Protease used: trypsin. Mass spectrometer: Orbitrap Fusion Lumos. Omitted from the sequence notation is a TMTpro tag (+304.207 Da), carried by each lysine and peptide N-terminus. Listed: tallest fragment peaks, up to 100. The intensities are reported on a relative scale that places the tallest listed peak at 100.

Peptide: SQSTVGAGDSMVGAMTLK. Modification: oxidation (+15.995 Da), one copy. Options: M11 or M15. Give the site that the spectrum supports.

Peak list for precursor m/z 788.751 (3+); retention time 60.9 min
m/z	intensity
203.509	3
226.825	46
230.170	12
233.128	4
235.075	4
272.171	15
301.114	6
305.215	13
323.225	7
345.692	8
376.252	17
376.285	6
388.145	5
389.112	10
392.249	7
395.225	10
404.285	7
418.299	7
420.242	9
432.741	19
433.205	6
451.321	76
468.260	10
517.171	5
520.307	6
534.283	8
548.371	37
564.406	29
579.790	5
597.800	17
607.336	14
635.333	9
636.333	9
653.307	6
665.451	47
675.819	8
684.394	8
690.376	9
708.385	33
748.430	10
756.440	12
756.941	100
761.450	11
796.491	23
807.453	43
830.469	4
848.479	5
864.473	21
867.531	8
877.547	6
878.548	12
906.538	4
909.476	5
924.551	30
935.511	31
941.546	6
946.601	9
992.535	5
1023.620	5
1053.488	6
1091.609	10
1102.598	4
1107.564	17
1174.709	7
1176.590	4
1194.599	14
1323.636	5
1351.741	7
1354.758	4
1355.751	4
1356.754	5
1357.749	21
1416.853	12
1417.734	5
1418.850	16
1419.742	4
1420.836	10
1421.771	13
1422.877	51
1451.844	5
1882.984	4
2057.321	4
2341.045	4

It is on M11, making the peptide SQSTVGAGDSM[Oxidation]VGAMTLK. The ion evidence from y4 at 796.491, y5 at 867.531 and y6 at 924.551 matches a modified M11 and not a modification on M15.

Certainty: 99%
What each peak is: GAGD internal at 301.114, cleaved tag at 305.215, b1 at 392.249, y1 at 451.321, b2 at 520.307, y2 at 564.406, b3 at 607.336, y3 at 665.451, b4-H2O at 690.376, b4 at 708.385, y4 at 796.491, b5 at 807.453, b6 at 864.473, y5 at 867.531, y6-H2O at 906.538, y6 at 924.551, b7 at 935.511, b8 at 992.535, y7 at 1023.620, b9 at 1107.564, b10-H2O at 1176.590, b10 at 1194.599